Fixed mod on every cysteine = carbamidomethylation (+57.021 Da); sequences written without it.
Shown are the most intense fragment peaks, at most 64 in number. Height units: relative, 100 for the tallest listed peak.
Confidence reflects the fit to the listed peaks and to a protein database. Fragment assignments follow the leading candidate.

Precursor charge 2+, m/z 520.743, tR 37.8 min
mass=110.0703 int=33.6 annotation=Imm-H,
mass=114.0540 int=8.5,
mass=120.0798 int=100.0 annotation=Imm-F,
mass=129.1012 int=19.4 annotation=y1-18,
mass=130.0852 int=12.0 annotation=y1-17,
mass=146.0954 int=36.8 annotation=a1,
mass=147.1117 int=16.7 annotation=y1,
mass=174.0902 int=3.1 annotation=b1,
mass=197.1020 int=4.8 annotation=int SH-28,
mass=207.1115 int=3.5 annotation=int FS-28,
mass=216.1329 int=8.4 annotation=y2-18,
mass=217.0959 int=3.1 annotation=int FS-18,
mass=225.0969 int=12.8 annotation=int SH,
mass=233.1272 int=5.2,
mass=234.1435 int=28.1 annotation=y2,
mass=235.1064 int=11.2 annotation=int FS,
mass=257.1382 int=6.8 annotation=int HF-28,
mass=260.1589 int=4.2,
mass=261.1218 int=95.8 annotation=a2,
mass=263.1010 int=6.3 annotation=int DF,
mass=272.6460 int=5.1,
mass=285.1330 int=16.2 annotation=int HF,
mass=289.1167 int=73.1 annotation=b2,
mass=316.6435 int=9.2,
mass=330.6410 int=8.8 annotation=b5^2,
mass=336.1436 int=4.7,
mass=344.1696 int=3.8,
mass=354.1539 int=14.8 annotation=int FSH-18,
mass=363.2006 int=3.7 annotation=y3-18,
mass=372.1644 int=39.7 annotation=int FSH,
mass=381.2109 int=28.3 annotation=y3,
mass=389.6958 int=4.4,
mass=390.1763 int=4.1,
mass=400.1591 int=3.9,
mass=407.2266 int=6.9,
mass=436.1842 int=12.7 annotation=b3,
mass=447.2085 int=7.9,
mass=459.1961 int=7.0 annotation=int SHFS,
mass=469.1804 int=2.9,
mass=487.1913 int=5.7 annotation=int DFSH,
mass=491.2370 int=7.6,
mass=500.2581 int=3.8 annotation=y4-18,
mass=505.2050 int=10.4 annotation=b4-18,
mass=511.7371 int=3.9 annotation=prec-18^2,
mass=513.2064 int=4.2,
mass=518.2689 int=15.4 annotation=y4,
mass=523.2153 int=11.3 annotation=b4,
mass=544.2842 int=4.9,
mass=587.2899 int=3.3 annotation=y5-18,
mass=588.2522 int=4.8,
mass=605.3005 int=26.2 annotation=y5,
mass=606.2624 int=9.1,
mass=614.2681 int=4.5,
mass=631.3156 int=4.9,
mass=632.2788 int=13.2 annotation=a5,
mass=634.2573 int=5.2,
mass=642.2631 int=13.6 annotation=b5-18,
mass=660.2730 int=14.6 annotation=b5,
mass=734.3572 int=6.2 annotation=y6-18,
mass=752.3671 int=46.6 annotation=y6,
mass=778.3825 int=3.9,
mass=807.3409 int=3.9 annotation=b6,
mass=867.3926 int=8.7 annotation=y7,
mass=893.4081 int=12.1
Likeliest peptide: (+26)-FDFSHFSK [90%]
Modified residues: an acetaldehyde adduct on the N-terminus
Share of listed intensity explained: 86%
Cleavages seen: 7 of 7
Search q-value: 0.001
Organism: Flavobacterium johnsoniae

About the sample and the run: The sample comes from Flavobacterium johnsoniae UW101. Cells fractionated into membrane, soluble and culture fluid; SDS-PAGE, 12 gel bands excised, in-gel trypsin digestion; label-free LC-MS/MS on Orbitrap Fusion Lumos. Conditions of this sample: strain: UW101; material: soluble fraction; extract: SDS-PAGE gel bands, trypsin digest. The enzyme used for digestion was trypsin. MS instrument: Orbitrap Fusion Lumos.